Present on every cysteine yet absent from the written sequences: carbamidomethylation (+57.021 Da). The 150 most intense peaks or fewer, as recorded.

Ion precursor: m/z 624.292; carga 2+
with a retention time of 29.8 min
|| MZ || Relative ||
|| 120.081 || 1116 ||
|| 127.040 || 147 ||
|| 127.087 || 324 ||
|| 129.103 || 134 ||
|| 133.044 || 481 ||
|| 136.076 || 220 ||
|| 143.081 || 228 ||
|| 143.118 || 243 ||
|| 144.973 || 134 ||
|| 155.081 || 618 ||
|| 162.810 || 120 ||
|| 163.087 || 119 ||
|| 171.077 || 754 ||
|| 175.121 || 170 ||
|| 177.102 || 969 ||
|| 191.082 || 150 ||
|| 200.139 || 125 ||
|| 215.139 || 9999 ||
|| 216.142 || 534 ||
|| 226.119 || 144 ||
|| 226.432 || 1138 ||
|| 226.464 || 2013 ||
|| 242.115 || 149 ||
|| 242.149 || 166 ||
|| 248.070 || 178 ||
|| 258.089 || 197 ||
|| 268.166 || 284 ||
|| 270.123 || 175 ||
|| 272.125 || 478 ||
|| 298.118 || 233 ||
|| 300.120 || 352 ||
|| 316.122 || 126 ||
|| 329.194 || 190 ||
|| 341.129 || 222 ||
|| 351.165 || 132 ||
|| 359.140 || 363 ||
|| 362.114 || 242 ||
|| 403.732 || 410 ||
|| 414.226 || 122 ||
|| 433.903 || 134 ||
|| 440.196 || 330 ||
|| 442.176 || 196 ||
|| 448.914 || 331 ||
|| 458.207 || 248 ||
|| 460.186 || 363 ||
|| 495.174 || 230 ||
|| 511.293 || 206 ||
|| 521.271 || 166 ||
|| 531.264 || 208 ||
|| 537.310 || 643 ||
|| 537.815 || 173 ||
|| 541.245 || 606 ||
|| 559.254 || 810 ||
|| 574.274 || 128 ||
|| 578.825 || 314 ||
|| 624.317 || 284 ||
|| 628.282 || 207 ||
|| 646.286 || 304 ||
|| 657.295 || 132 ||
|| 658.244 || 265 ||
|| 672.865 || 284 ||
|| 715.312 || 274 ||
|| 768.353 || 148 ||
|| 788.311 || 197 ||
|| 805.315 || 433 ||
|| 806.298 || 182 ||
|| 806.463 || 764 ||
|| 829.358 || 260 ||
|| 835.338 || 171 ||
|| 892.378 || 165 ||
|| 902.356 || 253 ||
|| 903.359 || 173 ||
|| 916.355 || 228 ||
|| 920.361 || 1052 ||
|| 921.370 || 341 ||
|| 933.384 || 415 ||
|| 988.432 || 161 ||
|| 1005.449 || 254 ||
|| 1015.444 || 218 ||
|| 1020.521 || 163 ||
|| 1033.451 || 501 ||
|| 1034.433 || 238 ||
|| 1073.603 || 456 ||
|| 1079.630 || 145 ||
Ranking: {"TPCTVSCNIPV": 0.99}
PTMs: only the fixed ones | Chemical formula: C51H86N14O18S2 | Intensity explained: 47% | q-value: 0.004 | From protein: Fibrinogen beta chain (FGB, P02675) | Location: 225-235 | Protein's organism: Homo sapiens | Precursor neutral mass: 1246.569 Da | Specificity: one end was not made by the enzyme | Order not shown by the fragments: T1-C3, C7-N8, P10-V11
Identified fragments:
133.044,Imm-C(cam)
215.139,y2
216.142,y2 isotope
248.070,internal SC
258.089,internal PC
341.129,b3-H2O
359.140,b3
362.114,internal SCN
442.176,b4-H2O
458.207,internal PCTV
460.186,b4
541.245,b5-H2O
559.254,b5
628.282,b6-H2O
646.286,b6
788.311,b7-H2O
902.356,b8-H2O
903.359,b8-H2O isotope
920.361,b8
921.370,b8 isotope
1005.449,a9
1033.451,b9

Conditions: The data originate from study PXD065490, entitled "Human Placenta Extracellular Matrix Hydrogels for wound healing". Material from Homo sapiens was analysed. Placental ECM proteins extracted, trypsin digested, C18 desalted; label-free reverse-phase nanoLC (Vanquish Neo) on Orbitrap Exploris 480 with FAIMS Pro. Conditions of this sample: material: decellularized placental extracellular matrix. The protease used was trypsin. The instrument in this experiment was Orbitrap Exploris 480.